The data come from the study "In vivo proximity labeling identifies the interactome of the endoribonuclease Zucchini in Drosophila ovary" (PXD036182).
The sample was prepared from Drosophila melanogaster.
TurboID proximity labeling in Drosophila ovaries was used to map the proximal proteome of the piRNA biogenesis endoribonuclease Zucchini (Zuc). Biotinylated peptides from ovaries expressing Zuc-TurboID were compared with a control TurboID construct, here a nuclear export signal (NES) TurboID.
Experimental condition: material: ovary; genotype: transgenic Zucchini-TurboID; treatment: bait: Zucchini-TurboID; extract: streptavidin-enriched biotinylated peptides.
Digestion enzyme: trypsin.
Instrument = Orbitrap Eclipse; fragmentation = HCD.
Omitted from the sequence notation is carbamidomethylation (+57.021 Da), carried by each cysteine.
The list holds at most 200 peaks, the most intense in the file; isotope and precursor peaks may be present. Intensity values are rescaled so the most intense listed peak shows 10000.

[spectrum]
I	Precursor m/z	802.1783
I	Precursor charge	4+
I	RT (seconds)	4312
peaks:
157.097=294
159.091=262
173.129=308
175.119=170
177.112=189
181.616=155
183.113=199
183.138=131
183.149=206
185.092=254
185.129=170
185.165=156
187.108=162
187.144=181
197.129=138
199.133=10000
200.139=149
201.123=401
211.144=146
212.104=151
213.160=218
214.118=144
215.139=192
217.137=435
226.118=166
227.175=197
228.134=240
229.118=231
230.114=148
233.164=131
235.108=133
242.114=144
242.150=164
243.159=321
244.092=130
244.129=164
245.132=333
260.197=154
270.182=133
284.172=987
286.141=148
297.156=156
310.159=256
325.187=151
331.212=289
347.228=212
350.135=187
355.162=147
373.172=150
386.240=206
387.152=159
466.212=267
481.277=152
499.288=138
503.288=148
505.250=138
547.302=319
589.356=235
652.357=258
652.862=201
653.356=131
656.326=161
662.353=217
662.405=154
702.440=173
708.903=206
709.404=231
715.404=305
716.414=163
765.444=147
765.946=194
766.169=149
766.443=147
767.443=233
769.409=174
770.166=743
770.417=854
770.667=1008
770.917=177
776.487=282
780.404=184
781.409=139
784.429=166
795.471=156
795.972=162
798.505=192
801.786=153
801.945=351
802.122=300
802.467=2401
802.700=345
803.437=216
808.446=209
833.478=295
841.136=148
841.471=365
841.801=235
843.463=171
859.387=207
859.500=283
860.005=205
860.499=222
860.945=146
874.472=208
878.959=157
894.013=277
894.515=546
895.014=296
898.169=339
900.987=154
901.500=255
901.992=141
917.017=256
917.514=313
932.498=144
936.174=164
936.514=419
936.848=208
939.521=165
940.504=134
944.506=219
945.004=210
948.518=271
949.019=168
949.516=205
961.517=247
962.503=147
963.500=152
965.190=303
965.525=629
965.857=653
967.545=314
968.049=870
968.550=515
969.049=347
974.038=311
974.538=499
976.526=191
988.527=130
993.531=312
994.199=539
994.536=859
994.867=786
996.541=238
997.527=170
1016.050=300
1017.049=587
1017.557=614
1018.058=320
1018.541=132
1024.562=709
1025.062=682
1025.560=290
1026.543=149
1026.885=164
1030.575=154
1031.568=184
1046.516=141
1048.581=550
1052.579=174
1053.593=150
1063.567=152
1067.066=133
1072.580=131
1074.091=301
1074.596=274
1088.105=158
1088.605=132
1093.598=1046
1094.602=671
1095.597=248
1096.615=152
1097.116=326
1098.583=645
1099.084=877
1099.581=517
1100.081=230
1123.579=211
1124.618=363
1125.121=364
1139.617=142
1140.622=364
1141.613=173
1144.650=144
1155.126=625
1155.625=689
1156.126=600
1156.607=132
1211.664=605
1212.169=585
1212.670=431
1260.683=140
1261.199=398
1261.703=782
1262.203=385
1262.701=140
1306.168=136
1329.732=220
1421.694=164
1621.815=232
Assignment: AGPSSDGIVLIYHEERKFIPYMILESLK 99%
PTMs: none
Formula: C148H233N35O42S
Mass error: -1.6 ppm
Intensity explained: 30%
Measured neutral mass: 3204.684 Da
Stretches of unproven order: A1-G2, D6-I8, E14-I19, L24-E25, L27-K28
Annotation: 226.118 = b3; 260.197 = y2; 347.228 = y3; 547.302 = y9++; 589.356 = y5; 702.440 = y6; 770.166 = y26++++; 770.417 = y18+++; 833.478 = y7; 841.136 = y20+++; 841.471 = y20+++ isotope; 841.801 = y20+++ 2nd isotope; 936.174 = y23+++; 936.514 = y23+++ isotope; 936.848 = y23+++ 2nd isotope; 939.521 = y15-H2O++; 948.518 = y15++; 949.019 = y15++ isotope; 949.516 = y15++ 2nd isotope; 965.190 = y24+++; 965.525 = y24+++ isotope; 965.857 = y24+++ 2nd isotope; 994.199 = y25+++; 994.536 = y25+++ isotope; 994.867 = y25+++ 2nd isotope; 996.541 = y8; 1017.049 = y16++; 1017.557 = y16++ isotope; 1018.058 = y16++ 2nd isotope; 1026.543 = y26+++; 1026.885 = y26+++ isotope; 1093.598 = y9; 1094.602 = y9 isotope; 1095.597 = y9 2nd isotope; 1098.583 = y17++; 1099.084 = y17++ isotope; 1099.581 = y17++ 2nd isotope; 1100.081 = y17++ 3rd isotope; 1155.126 = y18++; 1155.625 = y18++ isotope; 1156.126 = y18++ 2nd isotope; 1211.664 = y19++; 1212.169 = y19++ isotope; 1212.670 = y19++ 2nd isotope; 1261.199 = y20++; 1261.703 = y20++ isotope; 1262.203 = y20++ 2nd isotope; 1262.701 = y20++ 3rd isotope